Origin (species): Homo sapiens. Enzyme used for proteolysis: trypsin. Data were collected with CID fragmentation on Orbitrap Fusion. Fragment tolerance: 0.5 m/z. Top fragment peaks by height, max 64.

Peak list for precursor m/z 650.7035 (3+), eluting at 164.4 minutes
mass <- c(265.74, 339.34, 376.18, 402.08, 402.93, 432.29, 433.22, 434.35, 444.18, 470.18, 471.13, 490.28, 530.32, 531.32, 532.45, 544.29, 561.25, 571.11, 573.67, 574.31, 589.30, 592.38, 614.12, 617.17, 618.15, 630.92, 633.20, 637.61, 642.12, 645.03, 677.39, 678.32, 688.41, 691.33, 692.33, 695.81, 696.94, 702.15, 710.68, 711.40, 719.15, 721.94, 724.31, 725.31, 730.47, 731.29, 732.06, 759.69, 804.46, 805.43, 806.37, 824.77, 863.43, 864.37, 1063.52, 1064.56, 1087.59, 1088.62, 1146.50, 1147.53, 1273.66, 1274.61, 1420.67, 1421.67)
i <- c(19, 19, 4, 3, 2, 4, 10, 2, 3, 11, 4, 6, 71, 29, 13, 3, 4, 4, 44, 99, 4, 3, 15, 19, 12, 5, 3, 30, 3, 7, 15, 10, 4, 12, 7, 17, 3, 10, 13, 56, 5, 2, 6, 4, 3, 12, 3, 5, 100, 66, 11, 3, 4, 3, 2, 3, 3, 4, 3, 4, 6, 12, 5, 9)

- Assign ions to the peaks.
  339.34	b4++
376.18	y1
490.28	y2
530.32	y3-NH3
531.32	y3-NH3 iso1
544.29	y8++
637.61	y9++
677.39	b4
702.15	b10++
730.47	y11++
731.29	b11++
863.43	b5
1063.52	b7
1087.59	y8
1273.66	y9

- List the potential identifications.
  [TMT6plex]-TC[Carbamidomethyl]SVWSLLRAGNK[TMT6plex]
Match probability: 0.99